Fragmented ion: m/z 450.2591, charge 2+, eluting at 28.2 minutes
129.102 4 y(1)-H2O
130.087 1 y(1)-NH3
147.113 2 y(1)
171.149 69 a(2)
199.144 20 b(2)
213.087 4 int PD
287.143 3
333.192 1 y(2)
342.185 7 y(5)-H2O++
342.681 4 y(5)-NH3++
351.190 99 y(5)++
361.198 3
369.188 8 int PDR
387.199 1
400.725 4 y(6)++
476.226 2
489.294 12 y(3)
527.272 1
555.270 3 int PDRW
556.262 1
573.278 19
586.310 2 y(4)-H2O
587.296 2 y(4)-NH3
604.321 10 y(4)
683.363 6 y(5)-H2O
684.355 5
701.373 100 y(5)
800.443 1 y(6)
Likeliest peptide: VVPDRWK, very strong, 99%
Modifications: none; Formula: C42H66N12O10; Monoisotopic mass: 898.5025 Da; Mass error: +1.3 ppm; Share of listed intensity explained: 91%; Cleavages seen: 6 of 6; Protein: RIB43A-like with coiled-coils protein 2 (RIBC2, Q9H4K1); Residues: 273-279; Observed mass: 898.504 Da

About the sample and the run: Sample from Homo sapiens. Cleaved with trypsin. Frag. method: HCD.